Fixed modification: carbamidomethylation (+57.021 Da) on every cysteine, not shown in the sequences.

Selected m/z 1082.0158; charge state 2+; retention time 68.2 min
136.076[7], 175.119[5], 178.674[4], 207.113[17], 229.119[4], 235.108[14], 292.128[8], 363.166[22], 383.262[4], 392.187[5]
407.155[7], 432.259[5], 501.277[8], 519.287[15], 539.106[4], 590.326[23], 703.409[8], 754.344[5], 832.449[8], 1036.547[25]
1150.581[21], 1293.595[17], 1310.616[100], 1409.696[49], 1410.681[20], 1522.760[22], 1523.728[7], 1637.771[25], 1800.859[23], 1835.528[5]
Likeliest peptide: AYQYDLVCNGFEIASGSIR 99%
Mass error: +3.1 ppm; Matched intensity: 90%
Interpreted peaks: 1310.616 y(12) | 1409.696 y(13) | 1637.771 y(15) | 1036.547 y(10) | 1800.859 y(16) | 590.326 y(6) | 363.166 b(3) | 1522.760 y(14) | 1150.581 y(11) | 1293.595 y(12)-17 | 207.113 a(2) | 519.287 y(5) | 235.108 b(2) | 832.449 y(8) | 292.128 internal YQ | 703.409 y(7) | 501.277 y(5)-18 | 407.155 internal QYD | 136.076 immonium Y | 432.259 y(4) | 175.119 y(1) | 754.344 b(6) | 229.119 internal DL

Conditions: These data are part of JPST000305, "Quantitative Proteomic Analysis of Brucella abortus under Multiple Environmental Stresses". Sample origin: Brucella abortus. Conditions of this sample: strain: 104-M; material: cells. Proteins were cut into peptides with trypsin. Data acquired on Q Exactive.